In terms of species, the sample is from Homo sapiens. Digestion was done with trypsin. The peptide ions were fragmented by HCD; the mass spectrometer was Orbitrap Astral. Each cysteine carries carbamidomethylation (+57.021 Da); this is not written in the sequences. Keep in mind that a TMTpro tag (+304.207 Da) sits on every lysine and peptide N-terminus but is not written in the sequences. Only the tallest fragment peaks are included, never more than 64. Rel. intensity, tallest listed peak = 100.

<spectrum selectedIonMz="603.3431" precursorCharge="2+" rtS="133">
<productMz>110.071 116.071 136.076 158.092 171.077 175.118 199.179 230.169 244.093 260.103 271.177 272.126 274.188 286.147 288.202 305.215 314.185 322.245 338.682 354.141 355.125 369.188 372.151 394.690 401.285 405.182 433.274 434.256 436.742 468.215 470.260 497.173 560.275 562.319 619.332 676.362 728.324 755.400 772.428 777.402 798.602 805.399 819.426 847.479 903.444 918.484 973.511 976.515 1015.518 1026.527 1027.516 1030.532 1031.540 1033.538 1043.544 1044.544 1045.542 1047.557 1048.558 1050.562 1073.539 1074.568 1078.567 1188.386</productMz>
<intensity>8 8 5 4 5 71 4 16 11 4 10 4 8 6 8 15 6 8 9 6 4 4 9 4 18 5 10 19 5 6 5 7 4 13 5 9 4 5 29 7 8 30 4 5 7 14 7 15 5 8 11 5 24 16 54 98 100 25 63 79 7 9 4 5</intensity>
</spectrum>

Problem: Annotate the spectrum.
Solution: y(1)-NH3 (158.092) | y(1) (175.118) | y(2)-NH3 (271.177) | y(2) (288.202) | whole tag (305.215) | int QNE-H2O (354.141) | int QNE (372.151) | y(3) (401.285) | b(1) (434.256) | int NELI (470.260) | b(2) (562.319) | b(3) (676.362) | y(6)-NH3 (755.400) | y(6) (772.428) | a(4) (777.402) | b(4) (805.399) | b(5) (918.484)

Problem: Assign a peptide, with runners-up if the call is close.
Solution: EQNELIR 98%

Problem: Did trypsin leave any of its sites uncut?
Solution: Missed cleavages: none.

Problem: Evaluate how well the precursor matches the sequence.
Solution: The deviation from the calculated m/z of 603.3441 is -1.7 ppm.

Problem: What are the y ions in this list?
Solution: y1, y2, y3 and y6.

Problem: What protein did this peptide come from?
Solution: RUN and FYVE domain-containing protein 1 (RUFY1, Q96T51), residues 362 to 368.